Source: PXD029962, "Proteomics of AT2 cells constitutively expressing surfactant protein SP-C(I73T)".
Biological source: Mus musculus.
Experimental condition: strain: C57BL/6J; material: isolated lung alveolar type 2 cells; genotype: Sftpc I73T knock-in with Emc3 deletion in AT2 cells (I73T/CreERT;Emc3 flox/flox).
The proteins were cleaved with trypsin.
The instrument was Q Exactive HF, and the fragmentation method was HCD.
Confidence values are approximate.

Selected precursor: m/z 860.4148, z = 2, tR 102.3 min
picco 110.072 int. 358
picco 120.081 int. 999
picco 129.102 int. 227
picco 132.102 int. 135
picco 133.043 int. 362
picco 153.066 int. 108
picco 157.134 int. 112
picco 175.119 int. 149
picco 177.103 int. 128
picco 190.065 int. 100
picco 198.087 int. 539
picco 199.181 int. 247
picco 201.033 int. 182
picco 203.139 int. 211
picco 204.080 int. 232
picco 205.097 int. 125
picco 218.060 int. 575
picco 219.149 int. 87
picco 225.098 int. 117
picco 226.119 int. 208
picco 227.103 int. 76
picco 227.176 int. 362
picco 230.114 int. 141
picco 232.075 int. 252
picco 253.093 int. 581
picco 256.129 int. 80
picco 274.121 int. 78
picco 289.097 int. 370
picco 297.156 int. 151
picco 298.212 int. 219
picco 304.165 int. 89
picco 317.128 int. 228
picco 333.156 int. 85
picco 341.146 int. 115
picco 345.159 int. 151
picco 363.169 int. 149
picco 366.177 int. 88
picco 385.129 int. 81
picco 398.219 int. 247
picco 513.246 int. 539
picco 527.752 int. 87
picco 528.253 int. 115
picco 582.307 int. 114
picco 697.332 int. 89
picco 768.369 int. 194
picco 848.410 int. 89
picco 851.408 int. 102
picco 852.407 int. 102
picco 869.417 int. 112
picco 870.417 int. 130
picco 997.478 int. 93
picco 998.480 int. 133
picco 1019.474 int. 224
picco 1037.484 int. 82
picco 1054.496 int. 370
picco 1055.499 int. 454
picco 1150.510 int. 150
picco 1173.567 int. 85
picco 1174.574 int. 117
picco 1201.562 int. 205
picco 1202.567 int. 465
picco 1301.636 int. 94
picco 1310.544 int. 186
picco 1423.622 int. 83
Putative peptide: FLHDPSATQGFVGC[+57.0215]AL
Confidence in the match: very high, 99%
Modifications: carbamidomethylation on C14 | Elemental formula: C77H114N20O23S | Calculated monoisotopic mass: 1718.8086 Da | Mass error: +3.7 ppm | Bonds covered: 11 of 15 | Neutral mass: 1718.815 Da | Cleavage: one end was not made by the enzyme
Fragment matches:
120.08: imm F
513.25: b4
1055.50: b10 iso1
1054.50: b10
289.10: internal GC[+57.0215]A
133.04: imm C(cam)
110.07: imm H
398.22: b3
317.13: internal VGC[+57.0215]
203.14: y2
1201.56: b11
768.37: b7
345.16: y3-H2O
363.17: y3
132.10: y1
1174.57: a11 iso1
869.42: b8
851.41: y8
852.41: y8 iso1
997.48: b9
697.33: b6
304.17: internal GFV
366.18: internal LHD
527.75: b10(2+)
333.16: internal QGF
1173.57: a11
256.13: internal PSA